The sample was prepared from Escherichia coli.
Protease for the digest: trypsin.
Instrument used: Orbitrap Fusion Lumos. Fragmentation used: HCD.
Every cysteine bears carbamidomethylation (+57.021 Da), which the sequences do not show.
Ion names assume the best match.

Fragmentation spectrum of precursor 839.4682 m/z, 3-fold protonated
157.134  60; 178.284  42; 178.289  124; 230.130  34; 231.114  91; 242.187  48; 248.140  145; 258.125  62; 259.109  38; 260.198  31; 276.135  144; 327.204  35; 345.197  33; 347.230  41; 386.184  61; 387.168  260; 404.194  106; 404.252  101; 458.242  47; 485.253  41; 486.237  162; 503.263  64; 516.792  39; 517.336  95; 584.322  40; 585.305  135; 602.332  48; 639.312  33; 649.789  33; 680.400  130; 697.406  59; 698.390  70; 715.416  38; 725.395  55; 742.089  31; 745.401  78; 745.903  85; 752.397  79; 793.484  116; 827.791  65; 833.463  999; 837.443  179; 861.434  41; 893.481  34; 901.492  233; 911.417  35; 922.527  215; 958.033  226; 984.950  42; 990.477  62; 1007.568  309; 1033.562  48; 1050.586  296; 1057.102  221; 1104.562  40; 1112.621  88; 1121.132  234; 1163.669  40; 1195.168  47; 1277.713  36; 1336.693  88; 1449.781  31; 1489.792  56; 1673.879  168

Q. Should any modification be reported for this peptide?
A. No, there is none to report.

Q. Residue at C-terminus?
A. Lysine, K.

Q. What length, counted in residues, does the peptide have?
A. It contains 22 residues.

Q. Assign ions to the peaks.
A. 260.198 y2; 347.230 y3; 404.252 y4; 517.336 y5; 680.400 y6; 793.484 y7; 922.527 y8; 1050.586 y9; 1163.669 y10; 1277.713 y11; 1489.792 y13; 745.401 y13(2+); 1673.879 y15; 837.443 y15(2+); 901.492 y16(2+); 958.033 y17(2+); 1007.568 y18(2+); 1057.102 y19(2+); 1121.132 y20(2+); 276.135 b2; 404.194 b3; 503.263 b4; 602.332 b5; 715.416 b6; 242.187 y2-18; 1033.562 y9-17; 516.792 y9-18(2+); 1112.621 y20-17(2+); 258.125 b2-18; 259.109 b2-17; 386.184 b3-18; 387.168 b3-17; 485.253 b4-18; 486.237 b4-17; 584.322 b5-18; 585.305 b5-17; 697.406 b6-18; 698.390 b6-17; 1336.693 b12-17; 1449.781 b13-17; 725.395 b13-17(2+); 248.140 a2; 833.463 precursor-18(3+); 327.204 int QVV; 745.903 y13(2+)+i

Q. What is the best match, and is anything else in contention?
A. QFQVVIKPSPDNIQELYLGSLK (secure, 99%)